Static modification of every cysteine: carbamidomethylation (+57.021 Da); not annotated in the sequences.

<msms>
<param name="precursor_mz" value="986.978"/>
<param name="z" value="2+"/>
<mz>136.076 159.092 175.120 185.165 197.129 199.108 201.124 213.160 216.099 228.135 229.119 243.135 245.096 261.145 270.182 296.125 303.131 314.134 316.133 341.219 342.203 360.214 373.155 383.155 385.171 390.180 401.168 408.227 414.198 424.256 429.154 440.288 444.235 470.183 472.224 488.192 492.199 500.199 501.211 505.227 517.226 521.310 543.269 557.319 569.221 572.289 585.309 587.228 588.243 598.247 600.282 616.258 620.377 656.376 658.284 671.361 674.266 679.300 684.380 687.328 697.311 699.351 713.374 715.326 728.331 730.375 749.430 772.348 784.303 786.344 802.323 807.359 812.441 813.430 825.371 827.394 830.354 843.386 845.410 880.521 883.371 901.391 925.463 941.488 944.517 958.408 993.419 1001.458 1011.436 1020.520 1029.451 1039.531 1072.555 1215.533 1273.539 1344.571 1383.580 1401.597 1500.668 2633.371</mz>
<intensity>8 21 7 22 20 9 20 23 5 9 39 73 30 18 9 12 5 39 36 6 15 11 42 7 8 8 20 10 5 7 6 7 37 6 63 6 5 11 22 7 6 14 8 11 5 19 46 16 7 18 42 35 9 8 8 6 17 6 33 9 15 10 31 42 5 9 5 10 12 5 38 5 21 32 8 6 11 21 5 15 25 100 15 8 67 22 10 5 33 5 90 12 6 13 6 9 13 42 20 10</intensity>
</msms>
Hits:
#1 ADPTDSSQVGAPM(ox)AGVLVEL (very high, 99%)
Mods: oxidation on M13; Monoisotopic mass: 1971.9459 Da; Source protein: Pyruvate carboxylase (SMACR_05967, A0A8S8ZUM7); Location: 1074-1093; Organism: Sordaria macrospora; Neutral mass: 1971.941 Da; Termini: one end was not made by the enzyme
Peak identities:
261.15 y2
360.21 y3
944.52 y9
385.17 b4
500.20 b5
587.23 b6
674.27 b7
802.32 b8
901.39 b9
958.41 b10
1029.45 b11
1273.54 b13
1344.57 b14
1401.60 b15
1500.67 b16
243.14 y2-H2O
342.20 y3-H2O
880.52 y9-CH4SO
569.22 b6-H2O
784.30 b8-H2O
883.37 b9-H2O
1011.44 b11-H2O
1383.58 b15-H2O
1001.46 a11
228.14 internal VGA
270.18 internal GVL
296.13 internal DPT-H2O
303.13 internal SSQ
314.13 internal DPT
316.13 internal APM(ox)
341.22 internal AGVL
373.16 internal GAPM(ox)
401.17 internal PTDS
472.22 internal PM(ox)AGV
585.31 internal PM(ox)AGVL
616.26 internal PTDSSQ

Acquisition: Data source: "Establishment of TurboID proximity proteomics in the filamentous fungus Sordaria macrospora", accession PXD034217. The sample comes from Sordaria macrospora. Peptides were generated by digestion with trypsin. Instrument for these spectra: Q Exactive HF. Where isotope peaks gave a fragment's charge, it was converted to its singly charged m/z.